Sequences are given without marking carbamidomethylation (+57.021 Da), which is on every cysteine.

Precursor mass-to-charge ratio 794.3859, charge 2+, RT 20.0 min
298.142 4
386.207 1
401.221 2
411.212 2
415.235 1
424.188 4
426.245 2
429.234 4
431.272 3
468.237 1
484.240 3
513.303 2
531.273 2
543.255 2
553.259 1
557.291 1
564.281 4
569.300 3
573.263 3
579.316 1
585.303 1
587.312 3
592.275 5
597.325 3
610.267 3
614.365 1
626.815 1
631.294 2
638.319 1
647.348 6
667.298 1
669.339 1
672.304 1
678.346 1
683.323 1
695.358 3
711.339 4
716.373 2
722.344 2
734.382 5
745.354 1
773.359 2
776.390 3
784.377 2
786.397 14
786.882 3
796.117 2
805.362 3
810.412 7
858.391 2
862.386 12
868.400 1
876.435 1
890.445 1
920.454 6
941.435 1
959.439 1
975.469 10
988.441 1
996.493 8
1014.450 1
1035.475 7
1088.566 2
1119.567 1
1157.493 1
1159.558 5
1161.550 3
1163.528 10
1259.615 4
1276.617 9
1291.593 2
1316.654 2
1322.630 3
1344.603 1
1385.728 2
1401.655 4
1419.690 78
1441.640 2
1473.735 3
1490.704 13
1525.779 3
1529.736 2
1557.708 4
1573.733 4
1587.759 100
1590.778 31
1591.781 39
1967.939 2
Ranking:
#1 PAPYYWYTDQRK	confident, 99%
Mods: none
Calculated mass: 1586.7518 Da
Backbone bonds with an ion: 9 of 11
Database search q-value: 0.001
Protein: Asparagine--tRNA ligase, cytoplasmic (Nars1, Q8BP47)
Identified fragments: y3 431.272 | y5 647.348 | y6 810.412 | y7 996.493 | y8 1159.558 | y9 1322.630 | y10 1419.690 | y11 1490.704 | b5 592.275 | b7 941.435 | b9 1157.493 | b11 1441.640 | y10-H2O 1401.655 | a5 564.281 | precursor 1587.759 | int(PYY) 424.188 | int(PYYW) 610.267

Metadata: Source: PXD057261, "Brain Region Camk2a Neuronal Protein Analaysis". organism=Mus musculus. Digestion: trypsin. The instrument in this experiment was timsTOF Pro.